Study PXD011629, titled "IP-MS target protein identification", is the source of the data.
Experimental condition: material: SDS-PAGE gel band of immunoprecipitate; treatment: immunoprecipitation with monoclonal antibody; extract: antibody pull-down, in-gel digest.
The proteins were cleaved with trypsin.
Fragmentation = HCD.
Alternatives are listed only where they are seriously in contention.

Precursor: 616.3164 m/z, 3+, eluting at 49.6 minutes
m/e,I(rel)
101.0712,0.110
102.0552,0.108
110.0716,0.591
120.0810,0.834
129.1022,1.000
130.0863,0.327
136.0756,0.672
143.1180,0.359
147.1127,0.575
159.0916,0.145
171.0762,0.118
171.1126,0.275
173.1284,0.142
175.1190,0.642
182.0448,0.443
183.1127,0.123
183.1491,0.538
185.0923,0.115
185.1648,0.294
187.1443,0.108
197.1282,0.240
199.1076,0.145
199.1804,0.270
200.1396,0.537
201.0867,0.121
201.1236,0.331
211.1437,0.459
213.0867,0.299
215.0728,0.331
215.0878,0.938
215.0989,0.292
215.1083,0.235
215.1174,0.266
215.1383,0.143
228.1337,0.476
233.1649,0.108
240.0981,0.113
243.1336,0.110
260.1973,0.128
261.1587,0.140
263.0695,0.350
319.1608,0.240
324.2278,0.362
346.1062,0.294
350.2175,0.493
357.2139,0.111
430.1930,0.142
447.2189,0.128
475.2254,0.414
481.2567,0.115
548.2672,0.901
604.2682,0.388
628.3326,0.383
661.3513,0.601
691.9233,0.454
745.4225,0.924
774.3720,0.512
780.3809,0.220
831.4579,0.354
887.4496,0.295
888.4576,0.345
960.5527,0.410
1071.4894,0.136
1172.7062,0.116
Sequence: VIHMFSTAEGLLTQGDK (confidence 0.99)
Modifications: none
Mass error: -1.1 ppm
Matched intensity: 35%
Cleavages seen: 10 of 16
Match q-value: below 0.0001
Protein match: 3-keto-steroid reductase/17-beta-hydroxysteroid dehydrogenase 7 (HSD17B7, P56937)
Position in protein: 113-129
Protein's organism: Homo sapiens
Observed mass: 1845.927 Da
Residues whose order the peaks leave open: V1-H3, S6-A8, G10-L11, G15-D16
What each peak is: 101.0712 is imm(Q), 102.0552 is imm(E), 110.0716 is imm(H), 120.0810 is imm(F), 129.1022 is y(1)-H2O, 130.0863 is y(1)-NH3, 147.1127 is y(1), 185.1648 is a(2), 215.1083 is y(4)-H2O++, 319.1608 is y(3), 350.2175 is b(3), 430.1930 is y(4)-NH3, 447.2189 is y(4), 481.2567 is b(4), 548.2672 is y(5), 628.3326 is b(5), 661.3513 is y(6), 831.4579 is y(8), 887.4496 is b(8)